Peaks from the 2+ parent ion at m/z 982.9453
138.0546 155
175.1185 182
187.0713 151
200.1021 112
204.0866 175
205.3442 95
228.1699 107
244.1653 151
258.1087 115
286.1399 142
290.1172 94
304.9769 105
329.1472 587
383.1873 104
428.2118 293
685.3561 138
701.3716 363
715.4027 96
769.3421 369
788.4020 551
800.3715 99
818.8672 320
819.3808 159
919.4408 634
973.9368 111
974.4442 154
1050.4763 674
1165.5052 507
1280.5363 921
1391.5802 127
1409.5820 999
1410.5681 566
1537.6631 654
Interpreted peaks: y1 +R 175.1185, y7 701.3716, y8 +S 788.4020, y9 +M 919.4408, y10 +M 1050.4763, y11 +D 1165.5052, y12 +D 1280.5363, y13 +E 1409.5820, y14 +K 1537.6631, y14^2 769.3421, y15^2 +V 818.8672, b3 +AAG 200.1021, b4 +E 329.1472, b5 +V 428.2118, b7 +KE 685.3561, b8 +D 800.3715, y13-H2O 1391.5802, precursor-H2O^2 973.9368, precursor-NH3^2 974.4442, int GE 187.0713, int VK 228.1699, int AGE 258.1087, int GEV 286.1399
Top hit: AAGEVKEDDMMSGGGNIQR (confident, 99%)
Modified residues: none
Chemical formula: C77H129N25O31S2
Calculated monoisotopic mass: 1963.8728 Da
Precursor mass error: +1.7 ppm
Matched intensity: 83%
Backbone bonds with an ion: 11 of 18
Observed mass: 1963.876 Da
Stretches of unproven order: A1-G3, G13-Q18

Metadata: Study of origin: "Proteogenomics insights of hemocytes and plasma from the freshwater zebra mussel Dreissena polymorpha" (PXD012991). The biological material was derived from Dreissena polymorpha. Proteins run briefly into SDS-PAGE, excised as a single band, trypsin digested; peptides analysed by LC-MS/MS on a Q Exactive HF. Enzyme used for proteolysis: trypsin.